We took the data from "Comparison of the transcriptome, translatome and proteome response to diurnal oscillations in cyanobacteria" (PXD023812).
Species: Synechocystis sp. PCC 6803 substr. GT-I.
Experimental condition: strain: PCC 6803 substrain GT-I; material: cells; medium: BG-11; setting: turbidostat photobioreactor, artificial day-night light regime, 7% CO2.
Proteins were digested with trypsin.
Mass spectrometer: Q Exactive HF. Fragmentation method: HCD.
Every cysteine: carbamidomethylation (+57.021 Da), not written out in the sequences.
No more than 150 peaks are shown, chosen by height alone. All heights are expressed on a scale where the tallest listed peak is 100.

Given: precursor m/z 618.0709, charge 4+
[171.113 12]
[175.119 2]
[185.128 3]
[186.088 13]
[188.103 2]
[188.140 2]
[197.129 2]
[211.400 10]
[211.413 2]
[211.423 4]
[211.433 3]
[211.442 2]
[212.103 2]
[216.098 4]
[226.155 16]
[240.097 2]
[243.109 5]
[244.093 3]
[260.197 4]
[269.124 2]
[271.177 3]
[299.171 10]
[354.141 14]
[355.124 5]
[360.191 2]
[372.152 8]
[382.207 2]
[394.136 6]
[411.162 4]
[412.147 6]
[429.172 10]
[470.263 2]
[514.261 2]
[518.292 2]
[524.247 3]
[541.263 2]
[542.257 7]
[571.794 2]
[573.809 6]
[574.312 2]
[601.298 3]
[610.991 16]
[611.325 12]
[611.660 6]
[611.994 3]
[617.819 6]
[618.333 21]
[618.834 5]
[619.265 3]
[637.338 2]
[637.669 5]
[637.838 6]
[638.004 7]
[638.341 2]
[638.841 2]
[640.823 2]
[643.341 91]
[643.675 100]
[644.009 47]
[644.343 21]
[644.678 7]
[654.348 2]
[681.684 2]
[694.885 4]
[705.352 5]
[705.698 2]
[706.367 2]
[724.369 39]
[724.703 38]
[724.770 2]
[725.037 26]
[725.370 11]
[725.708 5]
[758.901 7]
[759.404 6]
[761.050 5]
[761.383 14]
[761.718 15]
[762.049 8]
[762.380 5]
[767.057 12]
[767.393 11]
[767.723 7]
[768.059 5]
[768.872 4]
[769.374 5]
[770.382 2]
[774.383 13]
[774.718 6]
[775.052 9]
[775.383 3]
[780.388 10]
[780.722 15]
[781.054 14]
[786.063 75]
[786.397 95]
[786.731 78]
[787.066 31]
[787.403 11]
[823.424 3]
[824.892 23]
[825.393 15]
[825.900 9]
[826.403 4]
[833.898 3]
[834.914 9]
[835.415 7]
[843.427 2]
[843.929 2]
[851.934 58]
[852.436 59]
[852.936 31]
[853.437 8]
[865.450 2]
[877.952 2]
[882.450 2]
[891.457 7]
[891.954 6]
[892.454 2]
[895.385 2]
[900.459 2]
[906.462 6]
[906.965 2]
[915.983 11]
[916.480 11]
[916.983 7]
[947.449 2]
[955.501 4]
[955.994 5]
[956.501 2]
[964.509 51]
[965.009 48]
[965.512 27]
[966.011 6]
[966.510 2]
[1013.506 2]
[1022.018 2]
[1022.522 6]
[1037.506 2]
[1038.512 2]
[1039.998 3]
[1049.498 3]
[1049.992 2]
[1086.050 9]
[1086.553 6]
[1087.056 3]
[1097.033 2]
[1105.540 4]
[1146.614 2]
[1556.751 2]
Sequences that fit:
1. IGQGADPKGEEIQTLREEGNSLK (confident, 99%)
Molecular formula: C103H173N31O39
Precursor error: +1.5 ppm
Intensity explained: 73%
Backbone bonds with an ion: 13 of 22
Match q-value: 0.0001
Source protein: Serine--tRNA ligase (serS, P73201)
Residues: 64-86
Taxon: Synechocystis sp.
Ions assigned: 260.197 y2; 518.292 y5; 1146.614 y10; 573.809 y10 2+; 637.838 y11 2+; 758.901 y13 2+; 823.424 y14 2+; 851.934 y15 2+; 915.983 y16 2+; 610.991 y16 3+; 964.509 y17 2+; 643.341 y17 3+; 1022.018 y18 2+; 681.684 y18 3+; 1086.050 y20 2+; 724.369 y20 3+; 767.057 y21 3+; 786.063 y22 3+; 171.113 b2; 299.171 b3; 542.257 b6; 1105.540 b21 2+; 843.427 y15-NH3 2+; 955.501 y17-H2O 2+; 1013.506 y18-NH3 2+; 524.247 b6-H2O; 1097.033 b21-NH3 2+; 271.177 a3; 514.261 a6; 186.088 internal-GQ; 226.155 internal-PK; 243.109 internal-GQG; 244.093 internal-GAD; 372.152 internal-QGAD; 541.263 internal-PKGEE; 654.348 internal-PKGEEI; 574.312 y10 2+ M+1; 611.325 y16 3+ M+1; 611.660 y16 3+ M+2; 611.994 y16 3+ M+3; 638.341 y11 2+ M+1; 638.841 y11 2+ M+2; 643.675 y17 3+ M+1; 644.009 y17 3+ M+2; 644.343 y17 3+ M+3; 724.703 y20 3+ M+1; 725.037 y20 3+ M+2; 725.370 y20 3+ M+3; 759.404 y13 2+ M+1; 767.393 y21 3+ M+1; 767.723 y21 3+ M+2; 768.059 y21 3+ M+3; 786.397 y22 3+ M+1; 786.731 y22 3+ M+2; 787.066 y22 3+ M+3; 843.929 y15-NH3 2+ M+1; 852.436 y15 2+ M+1; 852.936 y15 2+ M+2; 853.437 y15 2+ M+3; 916.480 y16 2+ M+1; 916.983 y16 2+ M+2; 965.009 y17 2+ M+1; 965.512 y17 2+ M+2; 966.011 y17 2+ M+3; 1086.553 y20 2+ M+1; 1087.056 y20 2+ M+2